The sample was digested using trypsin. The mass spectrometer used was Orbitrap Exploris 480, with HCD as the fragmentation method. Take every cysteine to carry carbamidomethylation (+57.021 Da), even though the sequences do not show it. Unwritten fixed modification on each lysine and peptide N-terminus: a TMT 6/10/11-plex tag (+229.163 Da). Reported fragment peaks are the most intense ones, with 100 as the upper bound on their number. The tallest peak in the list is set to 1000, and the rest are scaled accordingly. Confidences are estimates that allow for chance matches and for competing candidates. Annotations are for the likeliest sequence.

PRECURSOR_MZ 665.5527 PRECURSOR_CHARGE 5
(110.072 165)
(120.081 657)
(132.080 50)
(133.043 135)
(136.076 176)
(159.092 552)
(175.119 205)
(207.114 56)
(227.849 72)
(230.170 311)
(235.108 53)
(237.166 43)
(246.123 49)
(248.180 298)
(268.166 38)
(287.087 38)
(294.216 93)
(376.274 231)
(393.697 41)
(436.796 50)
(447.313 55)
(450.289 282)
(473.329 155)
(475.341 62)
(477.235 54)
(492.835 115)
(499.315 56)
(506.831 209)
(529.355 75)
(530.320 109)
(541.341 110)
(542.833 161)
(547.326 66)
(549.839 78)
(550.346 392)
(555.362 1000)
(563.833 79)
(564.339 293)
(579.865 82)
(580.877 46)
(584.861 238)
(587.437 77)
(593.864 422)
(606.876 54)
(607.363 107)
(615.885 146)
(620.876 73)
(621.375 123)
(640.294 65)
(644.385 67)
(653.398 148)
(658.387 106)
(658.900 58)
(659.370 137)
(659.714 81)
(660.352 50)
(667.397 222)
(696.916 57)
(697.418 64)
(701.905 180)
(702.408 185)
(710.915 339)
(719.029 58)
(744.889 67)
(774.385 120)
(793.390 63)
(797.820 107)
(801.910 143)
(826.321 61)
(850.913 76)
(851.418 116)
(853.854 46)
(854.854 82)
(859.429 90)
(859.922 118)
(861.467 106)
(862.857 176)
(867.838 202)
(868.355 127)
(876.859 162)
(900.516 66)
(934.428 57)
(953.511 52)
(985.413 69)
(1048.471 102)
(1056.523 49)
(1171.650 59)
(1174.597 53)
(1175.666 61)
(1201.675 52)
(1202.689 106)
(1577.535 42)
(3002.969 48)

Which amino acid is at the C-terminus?
That is arginine (R).

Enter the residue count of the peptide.
Length: 23 residues.

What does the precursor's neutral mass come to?
3322.727 Da = 5 × (m/z − 1.00728).

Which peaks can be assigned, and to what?
| m/z | ion |
|---|---|
| 120.081 | immonium F |
| 133.043 | immonium C(cam) |
| 159.092 | immonium W |
| 175.119 | y1 |
| 207.114 | SF-CO internal |
| 230.170 | cleaved tag |
| 235.108 | SF internal |
| 268.166 | PAV internal |
| 294.216 | b1²⁺ |
| 450.289 | b4²⁺ |
| 506.831 | b5²⁺ |
| 541.341 | b6-H2O²⁺ |
| 542.833 | y8²⁺ |
| 550.346 | b6²⁺ |
| 555.362 | y5 |
| 584.861 | b7-H2O²⁺ |
| 593.864 | b7²⁺ |
| 607.363 | y9²⁺ |
| 658.387 | b8-H2O²⁺ |
| 667.397 | b8²⁺ |
| 701.905 | b9-H2O²⁺ |
| 702.408 | b9-NH3²⁺ |
| 710.915 | b9²⁺ |
| 744.889 | y11²⁺ |
| 793.390 | y12-NH3²⁺ |
| 801.910 | y12²⁺ |
| 850.913 | y13-NH3²⁺ |
| 851.418 | y13-NH3²⁺ M+1 |
| 859.429 | y13²⁺ |
| 861.467 | b11²⁺ |

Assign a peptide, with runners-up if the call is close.
* KPSQLSSFSWDNCDEGKDPAVIR (99%)